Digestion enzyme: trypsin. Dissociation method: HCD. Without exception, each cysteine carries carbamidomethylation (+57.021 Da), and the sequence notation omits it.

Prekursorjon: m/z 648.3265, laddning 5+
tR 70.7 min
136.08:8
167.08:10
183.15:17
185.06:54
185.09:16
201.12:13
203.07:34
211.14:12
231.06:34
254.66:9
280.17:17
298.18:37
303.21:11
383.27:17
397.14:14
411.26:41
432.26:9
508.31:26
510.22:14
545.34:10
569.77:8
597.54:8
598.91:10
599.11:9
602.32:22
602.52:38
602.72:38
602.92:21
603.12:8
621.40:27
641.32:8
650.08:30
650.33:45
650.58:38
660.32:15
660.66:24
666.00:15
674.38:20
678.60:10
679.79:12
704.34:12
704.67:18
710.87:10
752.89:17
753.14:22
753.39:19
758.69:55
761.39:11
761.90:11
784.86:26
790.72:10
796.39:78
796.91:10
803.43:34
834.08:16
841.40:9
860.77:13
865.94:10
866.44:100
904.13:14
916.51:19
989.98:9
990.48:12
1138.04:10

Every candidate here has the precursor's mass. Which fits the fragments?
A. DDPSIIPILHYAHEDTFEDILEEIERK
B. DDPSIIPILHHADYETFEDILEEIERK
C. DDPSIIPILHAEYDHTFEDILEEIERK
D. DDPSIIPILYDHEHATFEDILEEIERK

D, i.e. DDPSIIPILYDHEHATFEDILEEIERK. A count of matched b and y ions gives 15 for A, 15 for B, 15 for C and 18 for D.

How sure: 0.99
Peak identities:
* 866.44 = y(21) 3+
* 796.39 = y(19) 3+
* 758.69 = y(18) 3+
* 411.26 = int PSII
* 602.72 = y(25) 5+ 2nd isotope
* 602.52 = y(25) 5+ isotope
* 298.18 = int PSI
* 203.07 = a(2)
* 803.43 = y(6)
* 231.06 = b(2)
* 621.40 = int PSIIPI
* 508.31 = int PSIIP
* 602.32 = y(25) 5+
* 602.92 = y(25) 5+ 3rd isotope
* 674.38 = y(5)
* 916.51 = y(7)
* 704.67 = y(17) 3+ isotope
* 280.17 = int PSI-H2O
* 183.15 = int IP-CO
* 185.09 = int PS
* 834.08 = y(20) 3+
* 666.00 = y(16) 3+
* 904.13 = y(22) 3+
* 397.14 = b(4)-H2O
* 510.22 = b(5)-H2O
* 201.12 = int SI
* 990.48 = y(16)-NH3 2+ isotope
* 704.34 = y(17) 3+
* 211.14 = int IP
* 303.21 = y(2)
* 761.90 = y(12) 2+ isotope
* 761.39 = y(12) 2+
* 710.87 = y(11) 2+
* 545.34 = y(4)
* 796.91 = y(13) 2+
* 167.08 = int PS-H2O
* 432.26 = y(3)
* 989.98 = y(16)-NH3 2+
* 136.08 = immonium Y
* 641.32 = b(6)